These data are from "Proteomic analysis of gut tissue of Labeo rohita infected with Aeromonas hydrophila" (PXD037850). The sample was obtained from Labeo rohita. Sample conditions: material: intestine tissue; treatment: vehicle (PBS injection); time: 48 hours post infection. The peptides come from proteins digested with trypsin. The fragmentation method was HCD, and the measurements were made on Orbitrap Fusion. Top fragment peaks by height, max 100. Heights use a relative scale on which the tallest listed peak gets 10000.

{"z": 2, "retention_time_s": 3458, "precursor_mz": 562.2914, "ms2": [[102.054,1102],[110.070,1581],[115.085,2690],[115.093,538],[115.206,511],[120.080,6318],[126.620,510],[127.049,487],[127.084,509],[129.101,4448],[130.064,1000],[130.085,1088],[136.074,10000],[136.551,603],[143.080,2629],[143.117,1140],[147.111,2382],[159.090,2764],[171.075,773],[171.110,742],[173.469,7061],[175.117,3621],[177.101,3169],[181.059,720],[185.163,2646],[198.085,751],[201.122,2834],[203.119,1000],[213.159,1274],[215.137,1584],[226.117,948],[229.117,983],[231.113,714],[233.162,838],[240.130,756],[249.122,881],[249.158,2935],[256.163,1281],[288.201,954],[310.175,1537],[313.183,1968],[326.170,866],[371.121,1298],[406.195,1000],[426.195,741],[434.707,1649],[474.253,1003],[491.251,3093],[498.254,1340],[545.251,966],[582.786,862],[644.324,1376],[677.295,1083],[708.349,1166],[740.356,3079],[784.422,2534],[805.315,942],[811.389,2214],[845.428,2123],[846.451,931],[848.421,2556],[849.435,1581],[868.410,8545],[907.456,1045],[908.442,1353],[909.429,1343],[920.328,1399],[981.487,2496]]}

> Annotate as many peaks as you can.
imm. H (110.070), a1 (115.085), b1 (143.080), imm. W (159.090), y1 (175.117), b2 (256.163), b3 (313.183), y7²⁺ (406.195), y8-NH3²⁺ (426.195), y8²⁺ (434.707), y9²⁺ (491.251), y3 (498.254), y6 (740.356), y7 (811.389), y8 (868.410), y9 (981.487)

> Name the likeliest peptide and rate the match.
(carb)-VIGAGNAWHR (fairly high)

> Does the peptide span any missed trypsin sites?
Missed cleavages: none.

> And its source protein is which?
Cysteine and glycine-rich protein 1 (H4Q32_016027, A0ABQ8LGZ6), residues 131 to 140.